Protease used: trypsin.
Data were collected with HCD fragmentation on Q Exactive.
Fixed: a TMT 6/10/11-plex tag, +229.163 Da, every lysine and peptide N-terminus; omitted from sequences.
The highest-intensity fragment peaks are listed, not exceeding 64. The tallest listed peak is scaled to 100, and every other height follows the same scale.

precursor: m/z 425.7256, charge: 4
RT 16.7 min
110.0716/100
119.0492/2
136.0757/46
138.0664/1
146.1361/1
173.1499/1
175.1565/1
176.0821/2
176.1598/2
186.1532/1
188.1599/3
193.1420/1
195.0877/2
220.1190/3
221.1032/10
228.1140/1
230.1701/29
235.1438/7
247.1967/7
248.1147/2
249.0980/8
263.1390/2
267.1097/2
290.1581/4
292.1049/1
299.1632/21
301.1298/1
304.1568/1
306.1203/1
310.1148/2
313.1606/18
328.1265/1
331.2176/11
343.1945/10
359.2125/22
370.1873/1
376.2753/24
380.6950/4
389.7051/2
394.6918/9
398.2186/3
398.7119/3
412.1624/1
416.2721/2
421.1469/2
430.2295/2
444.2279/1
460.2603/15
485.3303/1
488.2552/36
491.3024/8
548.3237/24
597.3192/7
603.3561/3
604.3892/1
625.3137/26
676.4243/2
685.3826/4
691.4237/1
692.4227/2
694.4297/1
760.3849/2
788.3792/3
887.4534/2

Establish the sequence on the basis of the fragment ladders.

The 4+ precursor at m/z 425.7256 corresponds to a neutral mass of 1698.873 Da.

We read the y series from the C-terminus, starting from water plus a proton (19.018):
y1 376.2753: +357.2575 = K(+229.16)
y2 491.3024: +115.0271 = D
y3 548.3237: +57.0213 = G
y4 685.3826: +137.0589 = H
Difference between MH+ and the last y ion: 1014.50 = a gap (residues unknown)

b series from the N-terminal end, starting value H+ (1.007):
b1 359.2125: +358.2052 = E with the terminal +229.16
b2 488.2552: +129.0427 = E
b3 625.3137: +137.0585 = H
b4 788.3792: +163.0655 = Y
b5 887.4534: +99.0742 = V

The complement of y 685.3826 lies 128.05 from b 887.4534: Q

The matched peptide reads EEHYVQHGDK and has a calculated mass of 1698.873 Da.

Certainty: firm, 99%
Matched peaks: 376.28 y1, 491.30 y2, 548.32 y3, 685.38 y4, 343.19 y4++, 359.21 b1, 488.26 b2, 625.31 b3, 313.16 b3++, 788.38 b4, 394.69 b4++, 887.45 b5, 444.23 b5++, 398.22 y5-H2O++, 398.71 y5-NH3++, 304.16 b3-H2O++, 331.22 a1, 460.26 a2, 597.32 a3, 760.38 a4, 195.09 HG internal, 235.14 YV-CO internal, 249.10 EH-H2O internal, 263.14 YV internal, 267.11 EH internal, 301.13 HY internal, 310.11 HGD internal, 110.07 imm(H), 136.08 imm(Y), 230.17 whole tag